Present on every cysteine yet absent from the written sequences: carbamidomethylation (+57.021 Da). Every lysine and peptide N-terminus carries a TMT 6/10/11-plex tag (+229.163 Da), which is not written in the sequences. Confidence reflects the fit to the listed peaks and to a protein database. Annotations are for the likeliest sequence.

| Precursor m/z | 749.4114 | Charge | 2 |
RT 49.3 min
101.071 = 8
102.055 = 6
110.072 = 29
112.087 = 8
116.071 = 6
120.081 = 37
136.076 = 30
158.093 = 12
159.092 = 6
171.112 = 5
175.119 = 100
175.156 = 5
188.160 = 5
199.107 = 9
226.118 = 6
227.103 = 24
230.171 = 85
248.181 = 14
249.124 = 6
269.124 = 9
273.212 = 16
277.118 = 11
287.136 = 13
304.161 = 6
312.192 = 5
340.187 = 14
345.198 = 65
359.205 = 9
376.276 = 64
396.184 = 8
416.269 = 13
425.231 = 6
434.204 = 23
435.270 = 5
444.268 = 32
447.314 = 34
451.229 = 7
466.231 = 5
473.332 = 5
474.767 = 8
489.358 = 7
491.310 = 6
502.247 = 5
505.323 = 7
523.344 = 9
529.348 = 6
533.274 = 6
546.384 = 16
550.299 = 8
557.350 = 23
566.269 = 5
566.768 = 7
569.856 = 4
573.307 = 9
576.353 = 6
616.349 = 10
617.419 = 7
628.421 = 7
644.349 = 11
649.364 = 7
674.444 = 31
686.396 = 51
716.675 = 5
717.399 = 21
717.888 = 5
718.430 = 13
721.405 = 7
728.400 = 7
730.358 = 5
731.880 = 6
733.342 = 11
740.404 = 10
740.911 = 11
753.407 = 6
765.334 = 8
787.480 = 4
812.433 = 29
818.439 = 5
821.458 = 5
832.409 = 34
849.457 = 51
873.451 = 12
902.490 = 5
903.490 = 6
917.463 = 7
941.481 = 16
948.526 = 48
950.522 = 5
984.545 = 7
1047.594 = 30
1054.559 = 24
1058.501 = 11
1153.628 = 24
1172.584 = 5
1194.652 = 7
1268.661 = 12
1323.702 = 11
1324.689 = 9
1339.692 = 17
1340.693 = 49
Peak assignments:
175.119 y1
304.161 y2
451.229 y3
550.299 y4
649.364 y5
812.433 y6
941.481 y7
1054.559 y8
1153.628 y9
345.198 b1
444.268 b2
557.350 b3
686.396 b4
849.457 b5
948.526 b6
1047.594 b7
1194.652 b8
1323.702 b9
158.093 y1-NH3
287.136 y2-NH3
434.204 y3-NH3
533.274 y4-NH3
416.269 a2
821.458 a5
740.404 prec-H2O^2+
249.124 internal FE-CO
277.118 internal FE
102.055 immonium E
112.087 immonium R-NH3
120.081 immonium F
136.076 immonium Y
230.171 intact tag
740.911 prec-H2O^2+ 13C
Candidate: DVLEYVVFER (very high)
Mods: only the fixed ones | Monoisotopic mass: 1496.8078 Da | Share of listed intensity explained: 52% | Bond coverage: 9 of 9 | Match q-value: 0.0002 | From protein: Large ribosomal subunit protein mL45 (Mrpl45, A0A8I5ZTB9)

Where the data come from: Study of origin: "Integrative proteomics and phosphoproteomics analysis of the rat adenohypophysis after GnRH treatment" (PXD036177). The sample originates from Rattus norvegicus. Recorded for this sample: material: adenohypophysis; multiplexed conditions: negative control and GnRH (gonadorelin) treated. For digestion, trypsin was used. Data were collected with HCD fragmentation on Q Exactive HF.